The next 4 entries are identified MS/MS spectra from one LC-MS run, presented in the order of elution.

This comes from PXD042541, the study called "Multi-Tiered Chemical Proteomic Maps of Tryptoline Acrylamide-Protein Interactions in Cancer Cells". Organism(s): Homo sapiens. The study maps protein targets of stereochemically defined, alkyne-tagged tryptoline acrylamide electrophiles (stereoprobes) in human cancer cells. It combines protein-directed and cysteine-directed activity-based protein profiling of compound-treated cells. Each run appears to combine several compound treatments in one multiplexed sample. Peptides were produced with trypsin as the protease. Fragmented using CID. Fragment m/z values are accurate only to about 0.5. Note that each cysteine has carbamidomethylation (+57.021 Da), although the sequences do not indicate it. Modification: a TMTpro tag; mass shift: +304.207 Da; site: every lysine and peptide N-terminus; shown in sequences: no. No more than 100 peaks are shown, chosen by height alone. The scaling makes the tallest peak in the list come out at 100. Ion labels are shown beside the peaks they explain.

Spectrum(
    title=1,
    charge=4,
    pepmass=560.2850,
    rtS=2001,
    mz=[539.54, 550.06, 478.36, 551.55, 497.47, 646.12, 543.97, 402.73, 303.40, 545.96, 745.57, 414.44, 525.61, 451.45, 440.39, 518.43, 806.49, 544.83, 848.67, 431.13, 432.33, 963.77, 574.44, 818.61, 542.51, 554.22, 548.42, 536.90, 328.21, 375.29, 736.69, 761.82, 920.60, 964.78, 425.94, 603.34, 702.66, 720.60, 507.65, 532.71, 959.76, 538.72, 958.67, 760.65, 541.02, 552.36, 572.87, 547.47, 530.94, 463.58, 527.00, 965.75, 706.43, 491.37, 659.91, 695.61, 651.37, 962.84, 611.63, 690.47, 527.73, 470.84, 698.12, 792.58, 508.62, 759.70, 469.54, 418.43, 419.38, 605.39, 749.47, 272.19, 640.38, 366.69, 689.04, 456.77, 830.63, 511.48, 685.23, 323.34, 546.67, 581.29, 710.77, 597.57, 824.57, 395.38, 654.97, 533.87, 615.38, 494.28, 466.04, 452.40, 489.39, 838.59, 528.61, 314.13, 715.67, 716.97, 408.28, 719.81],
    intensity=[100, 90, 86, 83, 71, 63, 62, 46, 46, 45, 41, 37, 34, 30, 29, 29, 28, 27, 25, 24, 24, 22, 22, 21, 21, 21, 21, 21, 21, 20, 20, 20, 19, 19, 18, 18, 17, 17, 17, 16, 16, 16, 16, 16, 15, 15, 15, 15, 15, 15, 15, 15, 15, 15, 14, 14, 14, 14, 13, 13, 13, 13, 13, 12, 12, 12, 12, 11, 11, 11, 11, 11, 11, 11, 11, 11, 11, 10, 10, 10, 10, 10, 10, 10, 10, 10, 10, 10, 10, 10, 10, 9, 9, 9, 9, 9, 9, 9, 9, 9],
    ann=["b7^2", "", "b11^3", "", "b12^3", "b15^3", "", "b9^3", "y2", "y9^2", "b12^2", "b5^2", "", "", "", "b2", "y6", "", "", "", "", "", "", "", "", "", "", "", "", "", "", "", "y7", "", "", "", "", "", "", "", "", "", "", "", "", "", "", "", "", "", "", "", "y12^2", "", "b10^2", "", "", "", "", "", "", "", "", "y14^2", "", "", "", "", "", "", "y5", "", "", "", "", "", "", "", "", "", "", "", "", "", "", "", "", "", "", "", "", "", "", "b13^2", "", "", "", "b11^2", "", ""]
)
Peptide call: NVHGDIHAGLNGWMEQR
Confidence: 0.99
Chemical formula: C90[13C]7H149N29[15N]2O28S
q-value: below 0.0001
Species: Homo sapiens
Residues whose order the peaks leave open: N1-V2, G4-D5, I6-H7, M14-E15, Q16-R17

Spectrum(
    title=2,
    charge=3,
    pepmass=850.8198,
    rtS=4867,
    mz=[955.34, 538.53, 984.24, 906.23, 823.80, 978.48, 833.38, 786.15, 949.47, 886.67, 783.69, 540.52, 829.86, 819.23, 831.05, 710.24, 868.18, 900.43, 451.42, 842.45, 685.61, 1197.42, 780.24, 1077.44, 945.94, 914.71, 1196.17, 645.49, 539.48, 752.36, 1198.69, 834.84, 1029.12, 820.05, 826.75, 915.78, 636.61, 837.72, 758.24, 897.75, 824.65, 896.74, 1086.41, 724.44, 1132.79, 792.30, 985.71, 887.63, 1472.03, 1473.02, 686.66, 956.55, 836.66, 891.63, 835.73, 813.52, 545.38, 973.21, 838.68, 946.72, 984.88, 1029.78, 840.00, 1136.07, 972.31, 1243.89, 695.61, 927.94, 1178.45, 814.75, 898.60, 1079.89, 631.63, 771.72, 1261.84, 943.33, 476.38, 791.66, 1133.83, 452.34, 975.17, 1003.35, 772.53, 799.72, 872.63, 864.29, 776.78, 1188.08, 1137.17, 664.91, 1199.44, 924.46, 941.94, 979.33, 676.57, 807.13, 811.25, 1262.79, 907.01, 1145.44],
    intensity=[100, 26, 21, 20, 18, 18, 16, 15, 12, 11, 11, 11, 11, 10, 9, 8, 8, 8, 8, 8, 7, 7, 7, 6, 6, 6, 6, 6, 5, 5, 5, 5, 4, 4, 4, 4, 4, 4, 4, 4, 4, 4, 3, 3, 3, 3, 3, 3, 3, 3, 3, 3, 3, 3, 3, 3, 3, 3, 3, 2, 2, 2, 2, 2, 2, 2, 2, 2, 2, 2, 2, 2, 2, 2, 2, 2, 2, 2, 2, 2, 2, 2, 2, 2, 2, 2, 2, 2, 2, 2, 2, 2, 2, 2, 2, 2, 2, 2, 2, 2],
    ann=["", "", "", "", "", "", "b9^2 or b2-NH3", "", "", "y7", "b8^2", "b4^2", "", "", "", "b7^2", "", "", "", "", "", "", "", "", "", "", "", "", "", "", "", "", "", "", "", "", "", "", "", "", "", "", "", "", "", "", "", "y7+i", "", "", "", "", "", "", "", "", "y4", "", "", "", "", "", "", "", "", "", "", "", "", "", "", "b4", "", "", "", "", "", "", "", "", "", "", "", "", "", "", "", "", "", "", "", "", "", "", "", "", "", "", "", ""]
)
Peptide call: KLTQPIEFVPEDEIQR
Confidence: 0.99
Chemical formula: C103[13C]14H190N24[15N]4O34
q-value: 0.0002
Species: Homo sapiens
Residues whose order the peaks leave open: K1-Q4, P5-E7, P10-D12, E13-R16

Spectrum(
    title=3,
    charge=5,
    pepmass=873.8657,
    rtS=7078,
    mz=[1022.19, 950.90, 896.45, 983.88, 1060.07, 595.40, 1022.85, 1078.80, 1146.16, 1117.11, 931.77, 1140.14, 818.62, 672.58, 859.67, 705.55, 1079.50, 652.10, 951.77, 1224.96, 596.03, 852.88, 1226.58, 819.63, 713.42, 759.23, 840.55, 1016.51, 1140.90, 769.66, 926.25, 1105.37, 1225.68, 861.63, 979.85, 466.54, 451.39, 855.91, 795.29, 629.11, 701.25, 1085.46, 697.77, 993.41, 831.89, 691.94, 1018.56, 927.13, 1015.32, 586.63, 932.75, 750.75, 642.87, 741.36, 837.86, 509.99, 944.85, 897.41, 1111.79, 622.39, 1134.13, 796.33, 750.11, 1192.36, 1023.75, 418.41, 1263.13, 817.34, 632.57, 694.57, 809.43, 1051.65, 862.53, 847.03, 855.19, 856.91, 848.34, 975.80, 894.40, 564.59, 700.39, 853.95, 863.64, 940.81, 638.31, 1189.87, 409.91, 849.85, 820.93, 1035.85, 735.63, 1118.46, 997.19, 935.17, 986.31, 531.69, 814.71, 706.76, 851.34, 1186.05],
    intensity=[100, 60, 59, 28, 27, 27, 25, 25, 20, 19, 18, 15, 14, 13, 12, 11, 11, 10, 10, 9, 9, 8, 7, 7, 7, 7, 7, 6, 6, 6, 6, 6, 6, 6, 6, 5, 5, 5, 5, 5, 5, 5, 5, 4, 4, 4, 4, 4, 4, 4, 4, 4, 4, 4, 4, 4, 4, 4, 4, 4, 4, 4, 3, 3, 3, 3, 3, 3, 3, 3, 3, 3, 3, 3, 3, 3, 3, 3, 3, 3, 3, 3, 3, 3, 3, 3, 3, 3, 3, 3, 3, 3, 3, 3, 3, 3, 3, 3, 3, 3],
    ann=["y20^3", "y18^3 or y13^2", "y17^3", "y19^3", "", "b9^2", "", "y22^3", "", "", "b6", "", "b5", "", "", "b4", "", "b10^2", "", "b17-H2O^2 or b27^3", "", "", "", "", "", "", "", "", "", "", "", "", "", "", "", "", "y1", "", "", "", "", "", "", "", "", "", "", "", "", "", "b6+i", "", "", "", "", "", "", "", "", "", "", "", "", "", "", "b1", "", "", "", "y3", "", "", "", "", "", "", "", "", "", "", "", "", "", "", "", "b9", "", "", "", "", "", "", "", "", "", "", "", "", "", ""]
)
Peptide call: ITADLLSNGIDVYPQKEFDEDSEDRLVNEK
Confidence: 0.99
Chemical formula: C173[13C]21H309N41[15N]6O65
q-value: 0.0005
Species: Homo sapiens
Residues whose order the peaks leave open: T2-D4, S7-N8, V12-Y13, P14-V27, N28-E29

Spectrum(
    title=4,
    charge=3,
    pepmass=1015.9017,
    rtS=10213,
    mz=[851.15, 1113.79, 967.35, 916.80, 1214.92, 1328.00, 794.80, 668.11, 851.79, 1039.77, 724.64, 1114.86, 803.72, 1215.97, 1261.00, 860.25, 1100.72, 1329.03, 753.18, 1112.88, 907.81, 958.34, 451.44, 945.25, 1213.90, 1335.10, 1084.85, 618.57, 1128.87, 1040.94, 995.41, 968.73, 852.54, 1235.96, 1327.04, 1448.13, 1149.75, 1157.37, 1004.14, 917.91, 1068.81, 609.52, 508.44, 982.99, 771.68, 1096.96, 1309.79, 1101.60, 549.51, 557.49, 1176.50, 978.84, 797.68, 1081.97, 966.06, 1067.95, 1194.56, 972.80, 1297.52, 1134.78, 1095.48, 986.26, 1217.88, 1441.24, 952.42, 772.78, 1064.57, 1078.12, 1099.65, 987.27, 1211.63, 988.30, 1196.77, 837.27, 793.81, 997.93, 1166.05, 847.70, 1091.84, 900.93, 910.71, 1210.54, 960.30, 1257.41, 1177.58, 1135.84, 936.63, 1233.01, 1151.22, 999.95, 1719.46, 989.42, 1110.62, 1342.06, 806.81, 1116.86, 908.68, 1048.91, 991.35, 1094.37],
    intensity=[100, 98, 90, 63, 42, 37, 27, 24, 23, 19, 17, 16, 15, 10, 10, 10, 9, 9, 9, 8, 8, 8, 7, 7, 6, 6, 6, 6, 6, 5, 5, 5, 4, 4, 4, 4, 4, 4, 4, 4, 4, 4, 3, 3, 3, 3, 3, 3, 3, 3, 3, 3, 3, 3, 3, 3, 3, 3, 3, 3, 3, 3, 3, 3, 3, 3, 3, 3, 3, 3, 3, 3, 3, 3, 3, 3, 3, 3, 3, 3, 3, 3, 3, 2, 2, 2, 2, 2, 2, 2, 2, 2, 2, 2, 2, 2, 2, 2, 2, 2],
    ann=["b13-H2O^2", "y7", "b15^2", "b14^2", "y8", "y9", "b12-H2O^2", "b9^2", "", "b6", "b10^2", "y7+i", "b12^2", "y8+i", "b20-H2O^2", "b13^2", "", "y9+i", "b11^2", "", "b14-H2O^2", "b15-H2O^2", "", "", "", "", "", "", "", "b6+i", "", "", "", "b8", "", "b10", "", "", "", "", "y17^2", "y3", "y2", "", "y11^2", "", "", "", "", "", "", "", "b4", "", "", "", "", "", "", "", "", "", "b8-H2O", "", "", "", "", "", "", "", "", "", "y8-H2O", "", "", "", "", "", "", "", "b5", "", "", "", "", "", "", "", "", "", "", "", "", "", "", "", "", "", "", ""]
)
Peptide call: VTEYLEPVVLGTIITPDEYTGK
Confidence: 0.99
Chemical formula: C128[13C]14H227N25[15N]4O43
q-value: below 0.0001
Species: Homo sapiens
Residues whose order the peaks leave open: V1-Y4, P7-V8, P16-Y19, G21-K22